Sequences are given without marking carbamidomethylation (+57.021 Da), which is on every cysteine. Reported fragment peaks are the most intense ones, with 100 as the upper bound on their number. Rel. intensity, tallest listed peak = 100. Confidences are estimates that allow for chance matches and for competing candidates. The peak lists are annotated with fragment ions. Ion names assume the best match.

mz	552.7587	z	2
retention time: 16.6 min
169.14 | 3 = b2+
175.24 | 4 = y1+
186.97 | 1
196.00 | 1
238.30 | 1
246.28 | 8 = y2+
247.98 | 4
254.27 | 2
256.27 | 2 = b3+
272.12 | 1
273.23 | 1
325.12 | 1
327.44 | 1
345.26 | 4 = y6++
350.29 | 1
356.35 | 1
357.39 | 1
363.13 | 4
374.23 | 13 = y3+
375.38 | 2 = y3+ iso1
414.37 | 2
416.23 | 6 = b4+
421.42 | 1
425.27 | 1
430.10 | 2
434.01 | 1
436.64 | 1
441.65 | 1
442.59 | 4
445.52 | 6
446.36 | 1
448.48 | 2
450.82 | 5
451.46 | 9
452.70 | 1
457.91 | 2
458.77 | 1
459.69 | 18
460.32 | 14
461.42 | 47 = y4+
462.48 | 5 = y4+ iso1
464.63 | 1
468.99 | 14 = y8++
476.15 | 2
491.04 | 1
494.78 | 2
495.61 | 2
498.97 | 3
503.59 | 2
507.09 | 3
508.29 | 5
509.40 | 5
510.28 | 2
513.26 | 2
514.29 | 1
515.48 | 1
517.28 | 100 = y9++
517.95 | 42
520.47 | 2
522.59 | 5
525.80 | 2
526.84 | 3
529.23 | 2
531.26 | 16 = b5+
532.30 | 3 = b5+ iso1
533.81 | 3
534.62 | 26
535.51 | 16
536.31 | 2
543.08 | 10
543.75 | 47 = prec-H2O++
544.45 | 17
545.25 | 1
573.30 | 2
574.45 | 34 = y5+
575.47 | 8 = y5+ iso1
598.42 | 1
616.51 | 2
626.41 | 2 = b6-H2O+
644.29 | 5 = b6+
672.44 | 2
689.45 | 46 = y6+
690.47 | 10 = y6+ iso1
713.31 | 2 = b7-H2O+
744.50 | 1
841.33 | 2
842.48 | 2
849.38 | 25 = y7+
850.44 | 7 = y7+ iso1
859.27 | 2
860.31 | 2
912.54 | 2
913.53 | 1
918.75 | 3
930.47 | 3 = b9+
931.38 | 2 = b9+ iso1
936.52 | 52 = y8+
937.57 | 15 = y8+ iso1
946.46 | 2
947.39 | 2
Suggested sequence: APSCDLSQAR (confidence 99%)
Calculated monoisotopic mass: 1103.5030 Da
Bond coverage: 9 of 9
Observed mass: 1103.503 Da
Stretches of unproven order: none

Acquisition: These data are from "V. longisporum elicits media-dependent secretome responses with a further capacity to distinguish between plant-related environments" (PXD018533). The sample under study is from Verticillium longisporum. The study compares the secreted proteins (exoproteome) of the vascular plant pathogen Verticillium longisporum grown in different media, including non-plant media, pectin-rich simulated xylem medium and xylem sap extracted from Brassica napus. Pre-grown mycelium was shifted into each medium for four days, and supernatant proteins were analysed by gel-based label-free LC-MS/MS. Digestion protease: trypsin. Recorded with CID fragmentation (instrument: LTQ Orbitrap Velos). The fragment scans are low resolution (about ±0.5 m/z).